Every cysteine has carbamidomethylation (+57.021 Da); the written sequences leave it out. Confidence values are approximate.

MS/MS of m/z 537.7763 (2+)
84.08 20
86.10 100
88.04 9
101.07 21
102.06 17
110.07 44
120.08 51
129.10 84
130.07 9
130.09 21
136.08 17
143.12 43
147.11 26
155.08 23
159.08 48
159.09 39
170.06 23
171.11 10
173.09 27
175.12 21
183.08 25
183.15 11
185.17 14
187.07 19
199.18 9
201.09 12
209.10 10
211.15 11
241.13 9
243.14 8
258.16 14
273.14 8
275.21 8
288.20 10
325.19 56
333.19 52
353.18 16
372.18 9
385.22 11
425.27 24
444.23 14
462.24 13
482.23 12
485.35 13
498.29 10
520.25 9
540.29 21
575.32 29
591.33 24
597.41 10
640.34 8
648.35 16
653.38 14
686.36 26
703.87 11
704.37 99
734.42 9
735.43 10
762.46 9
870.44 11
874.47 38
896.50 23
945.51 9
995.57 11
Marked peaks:
84.08  immonium K-NH3
86.10  immonium L/I
102.06  a1
129.10  y1-H2O
130.09  y1-NH3
143.12  GI-CO internal
147.11  y1
159.09  immonium W
171.11  GI internal
173.09  a2
183.08  b2-H2O
201.09  b2
243.14  IE internal
333.19  y2
353.18  b4-H2O
372.18  ELE internal
444.23  y3-H2O
462.24  y3
482.23  b5-H2O
575.32  y4
686.36  y5-H2O
704.37  y5
874.47  y7
945.51  y8
Best hit: EAGIELEWK
P(correct): 99%
Runners-up: nothing close
Modifications: none
Calculated monoisotopic mass: 1073.5393 Da
Error: -1.2 ppm
Explained intensity: 52%
Cleavages seen: 7 of 8
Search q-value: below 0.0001
Source protein: GDP-mannose 4,6-dehydratase (gmd, A0A0H5B1J6)
Residues whose order the peaks leave open: G3-I4
Probably co-isolated: DAQNWVDKIDHLR [z=3] - y1 175.12, b2 187.07, y2 288.20, y3 425.27, y4 540.29, y5 653.38, y7 896.50, y8 995.57

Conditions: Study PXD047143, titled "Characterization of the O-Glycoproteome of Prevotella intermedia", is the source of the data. The biological source of the sample is Prevotella intermedia ATCC 25611 = DSM 20706. Recorded for this sample: strain: ATCC 25611. Digest: trypsin. These spectra were measured on Orbitrap Fusion Lumos.